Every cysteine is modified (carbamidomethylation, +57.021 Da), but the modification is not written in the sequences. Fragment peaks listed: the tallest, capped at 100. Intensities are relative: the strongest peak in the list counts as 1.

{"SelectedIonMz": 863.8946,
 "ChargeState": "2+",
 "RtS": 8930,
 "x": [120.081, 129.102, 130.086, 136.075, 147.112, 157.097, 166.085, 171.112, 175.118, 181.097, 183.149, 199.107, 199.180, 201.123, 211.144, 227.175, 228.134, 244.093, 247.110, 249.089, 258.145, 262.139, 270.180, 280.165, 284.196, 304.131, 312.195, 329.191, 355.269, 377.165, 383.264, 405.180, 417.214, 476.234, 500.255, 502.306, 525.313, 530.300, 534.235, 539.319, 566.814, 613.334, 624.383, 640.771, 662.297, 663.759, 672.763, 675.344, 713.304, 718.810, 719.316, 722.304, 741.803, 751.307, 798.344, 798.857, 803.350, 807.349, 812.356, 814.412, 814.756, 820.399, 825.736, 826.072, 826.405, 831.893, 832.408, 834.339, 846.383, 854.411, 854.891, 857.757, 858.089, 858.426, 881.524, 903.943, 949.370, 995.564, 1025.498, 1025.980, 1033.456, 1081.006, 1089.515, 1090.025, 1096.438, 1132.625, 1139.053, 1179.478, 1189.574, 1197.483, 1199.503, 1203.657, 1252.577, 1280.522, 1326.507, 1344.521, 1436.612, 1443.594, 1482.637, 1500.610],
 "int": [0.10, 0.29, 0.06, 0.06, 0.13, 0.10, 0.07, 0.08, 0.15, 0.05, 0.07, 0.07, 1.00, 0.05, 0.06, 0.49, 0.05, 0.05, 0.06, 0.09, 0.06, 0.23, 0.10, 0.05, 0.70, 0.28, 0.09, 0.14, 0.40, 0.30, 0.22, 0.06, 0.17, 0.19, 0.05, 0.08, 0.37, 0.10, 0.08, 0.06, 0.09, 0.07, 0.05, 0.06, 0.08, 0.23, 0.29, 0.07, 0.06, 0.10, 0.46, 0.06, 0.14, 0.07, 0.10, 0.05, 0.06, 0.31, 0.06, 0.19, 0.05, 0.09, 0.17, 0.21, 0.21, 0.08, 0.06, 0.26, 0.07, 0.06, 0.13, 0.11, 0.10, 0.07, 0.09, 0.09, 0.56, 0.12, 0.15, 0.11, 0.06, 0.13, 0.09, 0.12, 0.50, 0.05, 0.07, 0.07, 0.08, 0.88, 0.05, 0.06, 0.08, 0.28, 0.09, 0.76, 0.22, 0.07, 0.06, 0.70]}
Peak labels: immonium F 120.081 | y1-H2O 129.102 | y1-NH3 130.086 | y1 147.112 | internal-GV 157.097 | internal-IG 171.112 | a2 199.180 | b2 227.175 | internal-GGE 244.093 | internal-VM(ox) 247.110 | internal-M(ox)T 249.089 | y2 262.139 | internal-IGV 270.180 | b3 284.196 | internal-GVM(ox) 304.131 | a4 355.269 | y3 377.165 | b4 383.264 | internal-GVM(ox)T 405.180 | internal-IGVM(ox) 417.214 | y4 476.234 | a5 502.306 | b5 530.300 | b6-H2O 613.334 | y6 662.297 | y12-H2O²⁺ 663.759 | y12²⁺ 672.763 | y7 719.316 | y13²⁺ 722.304 | y14-H2O²⁺ 741.803 | y15-H2O²⁺ 798.344 | y15²⁺ 807.349 | p-CH4SO²⁺ 831.893 | y8 834.339 | p-H2O²⁺ 854.891 | y9 949.370 | y10 1096.438 | y11-H2O 1179.478 | y11 1197.483 | y12-CH4SO 1280.522 | y12-H2O 1326.507 | y12 1344.521 | y14-CH4SO 1436.612 | y13 1443.594 | y14 1500.610
Match: IIGVM(ox)TFDDGGEVDDK 0.99
Modified residues: oxidation on M5; Calculated monoisotopic mass: 1725.7767 Da; Intensity explained: 70%; Bond coverage: 14 of 15; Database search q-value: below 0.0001

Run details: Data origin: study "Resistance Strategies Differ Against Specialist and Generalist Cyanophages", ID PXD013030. Sample conditions: organism: Synechococcus; treatment: cyanophage infection. The protein sample was treated with trypsin for digestion. Run on Q Exactive, fragmented with HCD.